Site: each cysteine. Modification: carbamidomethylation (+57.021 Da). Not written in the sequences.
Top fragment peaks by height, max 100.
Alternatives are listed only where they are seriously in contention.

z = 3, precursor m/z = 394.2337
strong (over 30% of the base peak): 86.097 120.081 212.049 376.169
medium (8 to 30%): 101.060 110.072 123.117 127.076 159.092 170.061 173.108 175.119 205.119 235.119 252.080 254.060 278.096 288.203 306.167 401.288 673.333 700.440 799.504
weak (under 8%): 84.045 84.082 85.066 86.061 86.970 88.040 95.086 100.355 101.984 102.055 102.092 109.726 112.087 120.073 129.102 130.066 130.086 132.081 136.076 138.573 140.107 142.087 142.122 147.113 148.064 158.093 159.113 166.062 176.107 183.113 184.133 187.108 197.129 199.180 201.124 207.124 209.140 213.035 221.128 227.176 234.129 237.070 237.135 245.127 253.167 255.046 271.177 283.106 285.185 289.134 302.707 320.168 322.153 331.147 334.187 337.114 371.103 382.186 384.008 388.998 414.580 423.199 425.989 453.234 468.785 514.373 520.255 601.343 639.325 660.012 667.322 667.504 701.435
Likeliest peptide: FPHVGELLLR (prob. 99%)
Calculated monoisotopic mass: 1179.6764 Da
Error: +2.4 ppm
Intensity explained: 38%
Taxon: Caenorhabditis elegans
Observed mass: 1179.679 Da
Stretches of unproven order: F1-P2, G5-E6
Explained peaks: 84.045 -> E-H2O immonium, 86.097 -> L/I immonium, 102.055 -> E immonium, 110.072 -> H immonium, 112.087 -> R-NH3 immonium, 120.081 -> F immonium, 158.093 -> y1-NH3, 175.119 -> y1, 245.127 -> b2, 271.177 -> y2-NH3, 288.203 -> y2, 334.187 -> internal PHV, 382.186 -> b3, 401.288 -> y3, 423.199 -> internal HVGE, 468.785 -> y8(2+), 514.373 -> y4, 520.255 -> internal PHVGE, 639.325 -> a6, 667.322 -> b6, 700.440 -> y6, 799.504 -> y7

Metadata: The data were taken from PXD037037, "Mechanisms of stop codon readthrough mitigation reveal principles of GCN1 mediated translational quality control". The study's record names Caenorhabditis elegans and Homo sapiens. Digested with trypsin. Mass spectrometer: Q Exactive HF. Fragmentation method: HCD.